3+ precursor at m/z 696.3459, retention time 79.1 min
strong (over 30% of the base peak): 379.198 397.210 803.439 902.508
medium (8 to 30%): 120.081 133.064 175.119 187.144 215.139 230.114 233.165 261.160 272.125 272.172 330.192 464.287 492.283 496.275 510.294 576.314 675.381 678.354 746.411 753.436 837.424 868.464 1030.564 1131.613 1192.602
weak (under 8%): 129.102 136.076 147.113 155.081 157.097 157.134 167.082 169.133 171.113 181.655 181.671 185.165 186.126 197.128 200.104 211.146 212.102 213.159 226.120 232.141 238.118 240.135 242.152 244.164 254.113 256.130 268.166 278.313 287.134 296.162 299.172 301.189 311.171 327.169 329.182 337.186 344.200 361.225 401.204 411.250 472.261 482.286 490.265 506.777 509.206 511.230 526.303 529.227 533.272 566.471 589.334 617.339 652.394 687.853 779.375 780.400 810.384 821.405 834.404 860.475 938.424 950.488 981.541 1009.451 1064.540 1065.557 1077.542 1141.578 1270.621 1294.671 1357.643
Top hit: STTIQAQSEC[+57.0215]IDTGIAHVR (0.90)
Chemical formula: C85H143N27O32S; Calculated monoisotopic mass: 2086.0113 Da; Matched intensity: 11%; Bond coverage: 10 of 18; Organism: Mycobacterium tuberculosis; Residues the ladder does not order: S1-Q7, G14-I15, H17-V18
Explained peaks:
175.119 y1
272.125 b3-H2O
411.250 y3
482.286 y4
652.394 y6
753.436 y7
834.404 y15-NH3++
868.464 y8
981.541 y9
1141.578 y10
1270.621 y11
1357.643 y12
Likely also present: LFTQVGAVSVAGSR (2+, m/z 696.39): b2 261.160, b4 490.265, y6 576.314, b5 589.334, y7 675.381, y8 746.411, y9 803.439, y10 902.508, y11 1030.564, y12 1131.613

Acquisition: Sample: Mycobacterium tuberculosis H37Rv. Enzyme used for proteolysis: trypsin. MS used: Orbitrap Eclipse.